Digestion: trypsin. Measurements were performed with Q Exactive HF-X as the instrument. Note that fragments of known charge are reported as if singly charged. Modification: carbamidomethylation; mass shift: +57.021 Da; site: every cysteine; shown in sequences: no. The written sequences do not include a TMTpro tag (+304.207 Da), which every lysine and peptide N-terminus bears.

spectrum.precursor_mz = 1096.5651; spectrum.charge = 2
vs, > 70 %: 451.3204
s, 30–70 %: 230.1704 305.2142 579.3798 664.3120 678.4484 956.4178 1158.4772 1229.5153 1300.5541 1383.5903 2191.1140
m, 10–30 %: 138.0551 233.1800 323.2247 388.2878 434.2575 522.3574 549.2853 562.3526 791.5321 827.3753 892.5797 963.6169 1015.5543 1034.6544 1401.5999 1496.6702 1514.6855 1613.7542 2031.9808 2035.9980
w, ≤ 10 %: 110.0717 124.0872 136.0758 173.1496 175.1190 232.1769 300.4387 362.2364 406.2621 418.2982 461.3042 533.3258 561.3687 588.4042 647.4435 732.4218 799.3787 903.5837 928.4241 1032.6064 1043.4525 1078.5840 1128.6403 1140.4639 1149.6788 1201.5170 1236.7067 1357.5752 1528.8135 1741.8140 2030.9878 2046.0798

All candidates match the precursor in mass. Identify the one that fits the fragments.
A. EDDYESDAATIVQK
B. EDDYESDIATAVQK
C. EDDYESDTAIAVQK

A: EDDYESDAATIVQK.

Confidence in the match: firm
Fragment annotation: 451.32 [y1], 664.31 [b3], 1158.48 [b7], 678.45 [y3], 579.38 [y2], 956.42 [b5], 1229.52 [b8], 305.21 [tag ion], 1300.55 [b9], 1383.59 [b10-H2O], 434.26 [b1], 1401.60 [b10], 1034.65 [y7], 549.29 [b2], 827.38 [b4], 1496.67 [b11-H2O], 562.35 [y2-NH3], 892.58 [y5], 791.53 [y4], 1613.75 [b12], 963.62 [y6], 1514.69 [b11], 561.37 [y2-H2O], 1236.71 [y9], 1043.45 [b6], 406.26 [a1], 1140.46 [b7-H2O], 1528.81 [y11], 928.42 [a5], 799.38 [a4], 1149.68 [y8], 136.08 [Y immonium], 1741.81 [b13], 1201.52 [a8]